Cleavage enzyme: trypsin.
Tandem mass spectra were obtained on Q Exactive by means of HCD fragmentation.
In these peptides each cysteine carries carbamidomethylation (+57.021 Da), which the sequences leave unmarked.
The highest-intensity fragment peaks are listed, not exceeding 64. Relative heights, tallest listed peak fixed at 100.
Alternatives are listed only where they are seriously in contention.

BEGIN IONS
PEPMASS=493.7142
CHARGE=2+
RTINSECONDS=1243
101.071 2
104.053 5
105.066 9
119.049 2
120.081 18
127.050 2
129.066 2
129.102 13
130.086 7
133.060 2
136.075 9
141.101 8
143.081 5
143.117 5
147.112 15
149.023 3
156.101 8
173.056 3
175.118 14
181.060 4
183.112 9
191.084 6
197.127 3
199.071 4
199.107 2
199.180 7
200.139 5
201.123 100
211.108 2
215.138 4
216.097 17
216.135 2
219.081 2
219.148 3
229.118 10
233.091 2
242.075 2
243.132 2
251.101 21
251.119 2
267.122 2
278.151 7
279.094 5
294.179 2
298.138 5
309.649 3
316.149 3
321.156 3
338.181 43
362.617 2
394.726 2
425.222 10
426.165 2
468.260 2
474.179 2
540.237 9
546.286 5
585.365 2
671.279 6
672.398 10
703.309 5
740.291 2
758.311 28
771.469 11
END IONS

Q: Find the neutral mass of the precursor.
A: That works out to 985.414 Da: (m/z − 1.00728) × 2.

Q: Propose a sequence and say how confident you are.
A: DISMSDYR
How sure: confident

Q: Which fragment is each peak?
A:
m/z 201.12: a2
m/z 338.18: y2
m/z 758.31: y6
m/z 175.12: y1
m/z 229.12: b2
m/z 136.08: Y immonium
m/z 540.24: y4
m/z 671.28: y5
m/z 191.08: int SM-CO
m/z 298.14: b3-H2O
m/z 104.05: M immonium
m/z 321.16: y2-NH3
m/z 316.15: b3
m/z 211.11: b2-H2O
m/z 219.08: int SM

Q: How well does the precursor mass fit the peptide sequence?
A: A theoretical m/z of 493.7160 puts the error at -3.7 ppm.

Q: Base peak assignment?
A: The ion observed at m/z 201.123 is a2. It represents the first 2 residues (DI), charge 1+, minus CO.

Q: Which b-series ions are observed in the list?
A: b2 and b3.